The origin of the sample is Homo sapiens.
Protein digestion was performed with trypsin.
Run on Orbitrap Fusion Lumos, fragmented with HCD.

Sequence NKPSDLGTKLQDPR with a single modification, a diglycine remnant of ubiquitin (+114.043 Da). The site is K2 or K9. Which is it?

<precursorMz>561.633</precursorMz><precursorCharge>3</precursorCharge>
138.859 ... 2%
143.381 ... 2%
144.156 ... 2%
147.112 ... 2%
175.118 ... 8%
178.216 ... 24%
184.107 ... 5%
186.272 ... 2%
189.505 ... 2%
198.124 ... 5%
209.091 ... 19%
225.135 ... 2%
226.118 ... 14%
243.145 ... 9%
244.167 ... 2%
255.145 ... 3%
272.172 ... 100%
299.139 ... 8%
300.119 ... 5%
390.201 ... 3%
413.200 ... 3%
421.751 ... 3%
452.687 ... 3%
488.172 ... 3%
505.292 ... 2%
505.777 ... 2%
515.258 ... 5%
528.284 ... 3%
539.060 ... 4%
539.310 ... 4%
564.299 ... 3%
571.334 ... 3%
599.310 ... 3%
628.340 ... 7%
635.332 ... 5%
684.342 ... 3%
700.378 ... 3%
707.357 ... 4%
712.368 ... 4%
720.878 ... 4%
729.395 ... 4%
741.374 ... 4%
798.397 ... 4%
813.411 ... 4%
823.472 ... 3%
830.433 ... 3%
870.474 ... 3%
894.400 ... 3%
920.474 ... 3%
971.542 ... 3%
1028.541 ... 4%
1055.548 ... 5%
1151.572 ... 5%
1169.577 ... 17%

The modification lies on K9, hence NKPSDLGTK[+114.0429]LQDPR. Judged by b(2) at 243.145, y(12)²⁺ at 720.878 and b(8) at 813.411, the fit is to K9 and not to K2.

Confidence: confident
Explained peaks: {"272.172": "y(2)", "226.118": "b(2)-NH3", "243.145": "b(2)", "175.118": "y(1)", "628.340": "y(5)", "300.119": "int(PSD)", "515.258": "y(4)", "1055.548": "b(9)", "813.411": "b(8)", "720.878": "y(12)²⁺", "1028.541": "y(8)", "712.368": "b(7)", "599.310": "int(K[+114.0429]LQD)", "870.474": "y(6)", "528.284": "b(9)²⁺", "255.145": "y(2)-NH3", "971.542": "y(7)", "413.200": "int(PSDL)", "225.135": "b(2)-H2O", "505.777": "y(8)-H2O²⁺"}